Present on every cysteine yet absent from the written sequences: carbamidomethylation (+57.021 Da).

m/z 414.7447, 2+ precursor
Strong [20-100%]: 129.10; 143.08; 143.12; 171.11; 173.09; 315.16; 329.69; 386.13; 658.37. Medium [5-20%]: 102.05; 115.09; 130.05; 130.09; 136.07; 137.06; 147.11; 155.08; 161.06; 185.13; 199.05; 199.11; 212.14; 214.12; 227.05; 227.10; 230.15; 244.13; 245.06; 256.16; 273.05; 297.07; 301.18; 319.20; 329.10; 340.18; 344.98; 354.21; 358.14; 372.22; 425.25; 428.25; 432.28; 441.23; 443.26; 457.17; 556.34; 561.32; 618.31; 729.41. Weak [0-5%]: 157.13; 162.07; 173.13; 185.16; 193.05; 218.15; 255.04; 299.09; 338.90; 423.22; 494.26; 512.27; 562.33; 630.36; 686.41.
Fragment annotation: y1-H2O (129.10), y6++ (329.69), y6 (658.37), a2 (143.12), b2 (171.11), y1 (147.11), y4 (432.28), y5 (561.32), y3 (319.20), y1-NH3 (130.09), immonium E (102.05), int PEL (340.18), y7 (729.41), y3-H2O (301.18), int PELT (441.23), int PELTA (512.27), y2 (218.15)
Likeliest peptide: VAPELTAK 99%
Elemental formula: C37H65N9O12; Matched intensity: 49%; Taxon: Bacillus subtilis; Neutral mass: 827.475 Da; Order taken from the database: none

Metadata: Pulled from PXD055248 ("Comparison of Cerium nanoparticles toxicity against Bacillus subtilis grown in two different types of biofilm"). This sample is of Bacillus subtilis origin. The sample: strain: NCIB3610. Cleavage enzyme: trypsin. The instrument in this experiment was Q Exactive.